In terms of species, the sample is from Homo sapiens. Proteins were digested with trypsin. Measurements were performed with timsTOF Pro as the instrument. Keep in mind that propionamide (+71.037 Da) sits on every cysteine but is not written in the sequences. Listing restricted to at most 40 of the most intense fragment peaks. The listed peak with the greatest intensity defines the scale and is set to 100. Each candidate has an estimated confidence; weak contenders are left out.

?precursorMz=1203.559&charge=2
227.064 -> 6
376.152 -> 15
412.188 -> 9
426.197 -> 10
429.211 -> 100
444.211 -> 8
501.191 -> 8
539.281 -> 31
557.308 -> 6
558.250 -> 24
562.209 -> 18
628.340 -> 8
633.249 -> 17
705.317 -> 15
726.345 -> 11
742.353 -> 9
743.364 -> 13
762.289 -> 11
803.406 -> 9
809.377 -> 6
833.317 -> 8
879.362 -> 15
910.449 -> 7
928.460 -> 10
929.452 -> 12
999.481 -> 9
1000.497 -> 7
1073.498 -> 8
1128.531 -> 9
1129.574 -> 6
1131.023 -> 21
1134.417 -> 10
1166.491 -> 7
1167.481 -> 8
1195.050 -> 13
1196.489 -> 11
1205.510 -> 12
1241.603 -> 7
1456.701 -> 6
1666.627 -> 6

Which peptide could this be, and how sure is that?
AYHEQLSVAEITNACFEPANQ
Match probability: 0.99
Other possibilities: -

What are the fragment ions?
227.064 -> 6 unknown
376.152 -> 15 unknown
412.188 -> 9 y4-NH3
426.197 -> 10 unknown
429.211 -> 100 y4
444.211 -> 8 unknown
501.191 -> 8 unknown
539.281 -> 31 unknown
557.308 -> 6 unknown
558.250 -> 24 y5
562.209 -> 18 unknown
628.340 -> 8 unknown
633.249 -> 17 unknown
705.317 -> 15 y6
726.345 -> 11 unknown
742.353 -> 9 b6
743.364 -> 13 unknown
762.289 -> 11 unknown
803.406 -> 9 unknown
809.377 -> 6 unknown
833.317 -> 8 unknown
879.362 -> 15 y7
910.449 -> 7 b8-H2O
928.460 -> 10 b8
929.452 -> 12 unknown
999.481 -> 9 b9
1000.497 -> 7 unknown
1073.498 -> 8 b19²⁺
1128.531 -> 9 b10
1129.574 -> 6 unknown
1131.023 -> 21 unknown
1134.417 -> 10 unknown
1166.491 -> 7 unknown
1167.481 -> 8 unknown
1195.050 -> 13 p-NH3²⁺
1196.489 -> 11 unknown
1205.510 -> 12 unknown
1241.603 -> 7 b11
1456.701 -> 6 b13
1666.627 -> 6 unknown

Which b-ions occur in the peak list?
b6, b8, b9, b10, b11, b13 and b19.

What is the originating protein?
Tubulin alpha-1A chain (TUBA1A, Q71U36), residues 281 to 301 (other genes whose proteins hold it: 4).

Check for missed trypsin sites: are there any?
No missed sites.